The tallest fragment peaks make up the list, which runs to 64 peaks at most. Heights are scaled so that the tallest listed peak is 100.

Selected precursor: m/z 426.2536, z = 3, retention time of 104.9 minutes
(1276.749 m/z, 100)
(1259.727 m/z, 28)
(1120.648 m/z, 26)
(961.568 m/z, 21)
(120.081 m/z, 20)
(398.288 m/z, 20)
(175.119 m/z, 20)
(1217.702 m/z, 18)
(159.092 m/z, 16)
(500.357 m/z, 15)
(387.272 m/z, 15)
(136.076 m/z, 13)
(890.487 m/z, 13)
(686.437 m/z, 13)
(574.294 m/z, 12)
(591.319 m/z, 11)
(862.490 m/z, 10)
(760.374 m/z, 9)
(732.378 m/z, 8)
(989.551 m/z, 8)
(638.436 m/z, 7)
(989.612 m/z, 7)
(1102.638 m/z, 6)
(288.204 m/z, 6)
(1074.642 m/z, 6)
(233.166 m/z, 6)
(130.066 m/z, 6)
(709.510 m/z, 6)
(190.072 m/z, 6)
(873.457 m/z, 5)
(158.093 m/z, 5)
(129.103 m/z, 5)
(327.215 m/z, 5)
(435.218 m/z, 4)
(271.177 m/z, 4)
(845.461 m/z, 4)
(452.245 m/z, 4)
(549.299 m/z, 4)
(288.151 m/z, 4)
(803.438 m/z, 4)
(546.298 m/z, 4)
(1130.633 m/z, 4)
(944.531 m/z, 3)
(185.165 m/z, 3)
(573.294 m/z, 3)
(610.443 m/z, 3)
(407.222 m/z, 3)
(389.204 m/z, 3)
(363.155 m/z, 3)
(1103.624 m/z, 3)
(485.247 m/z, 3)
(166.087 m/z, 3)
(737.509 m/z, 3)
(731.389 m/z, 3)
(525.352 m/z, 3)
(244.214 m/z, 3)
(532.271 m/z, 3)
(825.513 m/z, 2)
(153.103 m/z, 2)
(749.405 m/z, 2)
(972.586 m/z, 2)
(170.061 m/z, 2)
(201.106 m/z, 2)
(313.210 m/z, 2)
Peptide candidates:
#1 RMFRWLVLR [0.99]
PTMs: none
Molecular formula: C60H97N19O10S
Monoisotopic mass: 1275.7387 Da
Precursor mass error: +0.2 ppm
Bonds covered: 8 of 8
Protein match: Myosin-9 (MYH9, P35579)
Order not fixed by the main ion series: none
Marked peaks:
175.12  y1
288.20  y2
387.27  y3
500.36  y4
686.44  y5
989.61  y7
1120.65  y8
288.15  b2
435.22  b3
591.32  b4
389.20  b5++
890.49  b6
989.55  b7
1102.64  b8
158.09  y1-NH3
271.18  y2-NH3
825.51  y6-NH3
972.59  y7-NH3
1103.62  y8-NH3
574.29  b4-NH3
760.37  b5-NH3
873.46  b6-NH3
407.22  a3
862.49  a6
1074.64  a8
1276.75  prec
120.08  imm F
159.09  imm W

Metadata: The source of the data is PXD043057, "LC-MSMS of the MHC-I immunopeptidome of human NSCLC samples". Species sampled: Homo sapiens. Conditions of this sample: material: lung tumor tissue; clinical group: non-small cell lung carcinoma; extract: MHC class I immunoprecipitation (W6/32), eluted peptides. These peptides were analyzed without prior protease digestion. Acquisition was done on orbitrap.